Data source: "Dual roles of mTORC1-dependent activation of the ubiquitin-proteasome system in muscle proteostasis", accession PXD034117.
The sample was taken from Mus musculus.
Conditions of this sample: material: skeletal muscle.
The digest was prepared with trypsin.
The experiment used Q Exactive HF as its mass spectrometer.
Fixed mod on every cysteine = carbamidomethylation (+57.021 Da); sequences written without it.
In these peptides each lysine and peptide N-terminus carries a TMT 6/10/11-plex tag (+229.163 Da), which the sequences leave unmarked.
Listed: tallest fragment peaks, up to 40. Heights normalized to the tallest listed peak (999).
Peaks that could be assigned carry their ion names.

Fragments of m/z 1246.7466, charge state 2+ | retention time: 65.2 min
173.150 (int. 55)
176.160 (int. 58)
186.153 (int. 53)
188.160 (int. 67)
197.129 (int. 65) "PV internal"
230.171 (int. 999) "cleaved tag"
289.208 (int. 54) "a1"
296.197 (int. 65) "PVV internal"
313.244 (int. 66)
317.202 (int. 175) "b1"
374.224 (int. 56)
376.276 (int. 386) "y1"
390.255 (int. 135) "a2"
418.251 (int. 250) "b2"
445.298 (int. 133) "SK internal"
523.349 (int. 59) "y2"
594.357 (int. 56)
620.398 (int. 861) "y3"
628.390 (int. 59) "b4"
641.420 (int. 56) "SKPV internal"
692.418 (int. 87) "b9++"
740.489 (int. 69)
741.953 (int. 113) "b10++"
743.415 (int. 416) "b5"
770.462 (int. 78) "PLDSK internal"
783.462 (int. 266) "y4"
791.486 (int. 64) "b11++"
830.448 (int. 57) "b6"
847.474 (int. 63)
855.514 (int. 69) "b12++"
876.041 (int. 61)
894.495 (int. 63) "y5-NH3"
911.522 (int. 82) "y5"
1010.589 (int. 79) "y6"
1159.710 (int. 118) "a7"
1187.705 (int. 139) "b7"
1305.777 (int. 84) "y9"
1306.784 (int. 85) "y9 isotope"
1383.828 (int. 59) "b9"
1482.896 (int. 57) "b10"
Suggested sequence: STPLDSKPVVVQYPFK
Confidence in the match: secure
Mods: only the fixed ones
Share of listed intensity explained: 90%
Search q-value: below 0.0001
Protein: Titin (Ttn, A2ASS6)
Residues: 26277-26292
Species: Mus musculus
Measured neutral mass: 2491.479 Da